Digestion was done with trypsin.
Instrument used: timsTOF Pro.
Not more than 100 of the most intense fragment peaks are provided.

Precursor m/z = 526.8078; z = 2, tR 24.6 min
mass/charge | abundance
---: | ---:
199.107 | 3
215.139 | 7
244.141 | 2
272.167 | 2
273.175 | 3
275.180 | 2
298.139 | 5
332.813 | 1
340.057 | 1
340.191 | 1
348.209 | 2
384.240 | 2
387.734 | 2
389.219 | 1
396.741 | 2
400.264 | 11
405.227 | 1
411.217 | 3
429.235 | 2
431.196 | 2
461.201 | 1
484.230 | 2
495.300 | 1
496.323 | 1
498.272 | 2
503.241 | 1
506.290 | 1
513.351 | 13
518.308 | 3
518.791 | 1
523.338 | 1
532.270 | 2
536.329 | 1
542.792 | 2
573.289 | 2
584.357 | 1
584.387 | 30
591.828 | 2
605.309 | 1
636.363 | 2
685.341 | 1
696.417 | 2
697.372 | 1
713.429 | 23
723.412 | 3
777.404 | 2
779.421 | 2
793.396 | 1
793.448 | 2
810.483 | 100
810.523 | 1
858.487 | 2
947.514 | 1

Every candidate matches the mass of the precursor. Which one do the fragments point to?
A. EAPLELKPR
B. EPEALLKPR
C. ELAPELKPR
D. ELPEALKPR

Answer: D

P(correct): 99%
Explained peaks:
215.139  a(2)
272.167  y(2)
298.139  int PEA
340.191  b(3)
348.209  y(6)-H2O 2+
396.741  y(7)-H2O 2+
400.264  y(3)
496.323  y(4)-NH3
513.351  y(4)
584.387  y(5)
713.429  y(6)
793.448  y(7)-NH3
810.483  y(7)